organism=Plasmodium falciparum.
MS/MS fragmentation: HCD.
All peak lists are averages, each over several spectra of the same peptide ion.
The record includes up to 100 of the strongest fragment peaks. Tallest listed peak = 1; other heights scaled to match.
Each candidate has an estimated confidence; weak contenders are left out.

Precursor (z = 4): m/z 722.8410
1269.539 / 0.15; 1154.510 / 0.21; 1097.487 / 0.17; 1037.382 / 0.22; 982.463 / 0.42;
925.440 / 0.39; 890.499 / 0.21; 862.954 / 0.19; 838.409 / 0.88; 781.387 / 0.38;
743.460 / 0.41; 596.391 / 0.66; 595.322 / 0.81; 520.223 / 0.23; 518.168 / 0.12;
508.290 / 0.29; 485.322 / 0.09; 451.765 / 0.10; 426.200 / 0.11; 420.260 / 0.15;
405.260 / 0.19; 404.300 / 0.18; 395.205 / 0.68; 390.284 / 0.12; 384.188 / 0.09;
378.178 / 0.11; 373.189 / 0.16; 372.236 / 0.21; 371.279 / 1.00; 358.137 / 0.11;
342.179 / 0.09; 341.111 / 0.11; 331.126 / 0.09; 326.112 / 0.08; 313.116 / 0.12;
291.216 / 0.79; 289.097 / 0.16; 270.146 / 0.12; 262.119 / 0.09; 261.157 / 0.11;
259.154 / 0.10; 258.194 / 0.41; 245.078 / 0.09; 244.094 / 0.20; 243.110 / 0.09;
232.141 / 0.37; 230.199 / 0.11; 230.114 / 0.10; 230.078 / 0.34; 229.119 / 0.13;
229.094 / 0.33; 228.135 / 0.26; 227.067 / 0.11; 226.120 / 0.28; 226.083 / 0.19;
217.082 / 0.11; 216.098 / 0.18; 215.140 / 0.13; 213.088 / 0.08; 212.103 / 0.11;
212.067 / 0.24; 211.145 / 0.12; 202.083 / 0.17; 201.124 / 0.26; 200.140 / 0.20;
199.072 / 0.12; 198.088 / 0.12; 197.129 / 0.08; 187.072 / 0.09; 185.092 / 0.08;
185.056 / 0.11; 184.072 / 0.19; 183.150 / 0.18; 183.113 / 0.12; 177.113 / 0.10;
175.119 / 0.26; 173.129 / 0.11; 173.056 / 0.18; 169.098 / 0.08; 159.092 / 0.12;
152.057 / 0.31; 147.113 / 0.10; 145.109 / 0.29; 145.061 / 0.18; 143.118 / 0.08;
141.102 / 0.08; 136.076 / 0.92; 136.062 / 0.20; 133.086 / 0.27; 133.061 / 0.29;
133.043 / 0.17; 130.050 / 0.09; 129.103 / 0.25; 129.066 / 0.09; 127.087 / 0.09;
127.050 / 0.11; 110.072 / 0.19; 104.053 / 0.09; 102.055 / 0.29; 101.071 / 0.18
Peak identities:
- y1, 175.12
- y2, 232.14
- y3, 395.21
- y4, 508.29
- y5, 595.32
- y7, 781.39
- y8, 838.41
- y9, 925.44
- y10, 982.46
- b1, 258.19
- b2, 371.28
- b4, 596.39
- b5, 743.46
- b6, 890.50
- y3-17, 378.18
- a1, 230.20
- internal-GSG-18, 184.07
- internal-GSG, 202.08
- internal-GGE-18, 226.08
- internal-GNG, 229.09
- internal-GGD, 230.08
- internal-QGG, 243.11
- internal-GGE, 244.09
- internal-SGGE, 331.13
- internal-QGGD, 358.14
- internal-PQF, 373.19
- internal-PQFM[+15.9949], 520.22
- imm. Q, 101.07
- imm. E, 102.06
- imm. M, 104.05
- imm. C(cam), 133.04
- imm. Y, 136.08
- cleaved tag, 145.11
Shortlist: {"[+144.1021]-IIPQFM[+15.9949]C[+57.0215]QGGDITNGNGSGGESIYGR": "99%"}
Modifications: an iTRAQ 4-plex tag on the N-terminus, oxidation on M6 and carbamidomethylation on C7; Monoisotopic mass: 2887.3351 Da